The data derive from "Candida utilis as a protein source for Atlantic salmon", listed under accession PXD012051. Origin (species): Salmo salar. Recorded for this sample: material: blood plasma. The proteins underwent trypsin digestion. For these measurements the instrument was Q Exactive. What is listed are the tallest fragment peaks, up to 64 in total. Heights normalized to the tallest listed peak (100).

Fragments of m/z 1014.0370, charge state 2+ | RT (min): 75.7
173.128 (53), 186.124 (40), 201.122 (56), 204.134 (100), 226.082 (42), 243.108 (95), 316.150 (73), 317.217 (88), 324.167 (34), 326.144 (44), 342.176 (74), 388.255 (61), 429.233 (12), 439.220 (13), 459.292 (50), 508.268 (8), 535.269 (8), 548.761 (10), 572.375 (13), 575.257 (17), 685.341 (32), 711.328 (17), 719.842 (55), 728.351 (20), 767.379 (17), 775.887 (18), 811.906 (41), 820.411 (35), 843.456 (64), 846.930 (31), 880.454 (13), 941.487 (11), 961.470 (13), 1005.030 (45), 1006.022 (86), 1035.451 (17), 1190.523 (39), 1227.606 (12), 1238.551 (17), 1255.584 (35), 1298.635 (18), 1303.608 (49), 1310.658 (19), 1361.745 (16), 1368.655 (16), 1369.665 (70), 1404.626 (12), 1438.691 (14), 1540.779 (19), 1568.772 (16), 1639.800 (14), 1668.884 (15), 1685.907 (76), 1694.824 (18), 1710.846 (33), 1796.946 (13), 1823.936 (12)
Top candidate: QNVPNNPGRYDLSLAALGK (firm)
Monoisotopic mass: 2026.0596 Da | Explained intensity: 70% | Backbone bonds with an ion: 9 of 18 | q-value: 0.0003 | Source protein: Leucine-rich repeat-containing protein DDB_G0290503 isoform X1 (LOC106569441, A0ABM3CUI0) | Protein positions: 2168-2186 | Stretches of unproven order: Q1-N2, P4-D11, G18-K19
What each peak is: y2 204.134 | y3 317.217 | y4 388.255 | y5 459.292 | y6 572.375 | y16 1685.907 | y16(2+) 843.456 | b2 243.108 | b3 342.176 | b11 1255.584 | b12 1368.655 | b13(2+) 728.351 | b14 1568.772 | b15 1639.800 | b15(2+) 820.411 | b16 1710.846 | b17 1823.936 | y2-18 186.124 | y18-17(2+) 941.487 | b2-17 226.082 | b3-18 324.167 | b11-17 1238.551 | b13-17(2+) 719.842 | b14-18(2+) 775.887 | b16-18(2+) 846.930 | a14 1540.779 | prec-18(2+) 1005.030 | internal-LS-28 173.128 | internal-LS 201.122 | internal-DLS 316.150 | internal-PNN 326.144 | internal-DLSL 429.233